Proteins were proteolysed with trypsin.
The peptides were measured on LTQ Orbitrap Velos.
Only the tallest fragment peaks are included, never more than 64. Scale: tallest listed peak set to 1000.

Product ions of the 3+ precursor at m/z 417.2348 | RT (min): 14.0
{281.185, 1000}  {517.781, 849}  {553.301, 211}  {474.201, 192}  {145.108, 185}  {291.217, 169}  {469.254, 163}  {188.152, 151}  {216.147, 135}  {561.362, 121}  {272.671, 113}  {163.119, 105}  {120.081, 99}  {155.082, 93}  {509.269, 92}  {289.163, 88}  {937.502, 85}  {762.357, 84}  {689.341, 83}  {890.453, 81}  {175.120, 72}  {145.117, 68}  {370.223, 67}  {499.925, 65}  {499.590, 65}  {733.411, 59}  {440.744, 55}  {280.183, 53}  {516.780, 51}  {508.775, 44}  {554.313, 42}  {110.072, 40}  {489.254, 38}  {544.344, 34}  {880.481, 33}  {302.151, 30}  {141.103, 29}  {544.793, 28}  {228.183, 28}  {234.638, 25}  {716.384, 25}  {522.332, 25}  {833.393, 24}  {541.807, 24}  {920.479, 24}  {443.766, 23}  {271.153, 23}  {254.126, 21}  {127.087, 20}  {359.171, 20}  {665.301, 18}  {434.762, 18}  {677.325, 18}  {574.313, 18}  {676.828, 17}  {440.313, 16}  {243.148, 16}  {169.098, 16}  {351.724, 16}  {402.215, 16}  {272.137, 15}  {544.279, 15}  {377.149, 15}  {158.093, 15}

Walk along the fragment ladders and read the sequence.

Taking the precursor at m/z 417.2348 with its charge of 3+, we get a neutral mass of 1248.683 Da.

We read the y series from the C-terminus, starting from water plus a proton (19.018):
y1 291.217: +272.199 = K(+144.10)
y3 561.362: +270.145 = a gap that may be N + R (this step gives no order)
y5 733.411: +172.049 = a gap that may be D + G (this step gives no order)
y6 880.481: +147.070 = F
y7 937.502: +57.021 = G
From the final y ion to the whole peptide (MH+): 312.19 = a gap that may be A + P, after taking off the terminal +144.10 (this step gives no order)

Take a proton (1.007) as the start and read the b series from the N-terminus:
b1 216.147: +215.140 = A with the terminal +144.10
b3 370.223: +154.076 = a gap that may be G + P (this step gives no order)
b5 574.313: +204.090 = a gap that may be F + G (this step gives no order)
b6 689.341: +115.028 = D
Subtract the last b ion from the whole peptide (MH+, less water): 542.34 = an unread stretch

From b 216.147, y 937.502 and the neutral mass: 97.05 = P
From b 574.313, y 733.411 and the neutral mass: 57.03 = G

Sequence with mass gaps: [iTRAQ4plex]-APGFGD<gap 270.145>K[iTRAQ4plex].

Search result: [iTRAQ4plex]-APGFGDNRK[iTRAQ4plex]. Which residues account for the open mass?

The gap of 270.145 is NR, calculated 270.144.
Peptide mass: 1248.682 Da (calculated).

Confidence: firm
Labelled peaks: {"F immonium": 120.08, "int. PG-CO": 127.09, "int. PG": 155.08, "a1+": 188.15, "b1+": 216.15, "int. NR": 271.15, "y3-NH3++": 272.67, "y3++": 281.19, "y1+": 291.22, "int. PGF": 302.15, "int. PGFG": 359.17, "b3+": 370.22, "int. GFGD": 377.15, "y6++": 440.74, "y7++": 469.25, "int. PGFGD": 474.20, "y8-H2O++": 508.78, "y8-NH3++": 509.27, "y8++": 517.78, "y3+": 561.36, "b5+": 574.31, "b6+": 689.34, "y5-NH3+": 716.38, "y5+": 733.41, "y6+": 880.48, "y7-NH3+": 920.48, "y7+": 937.50}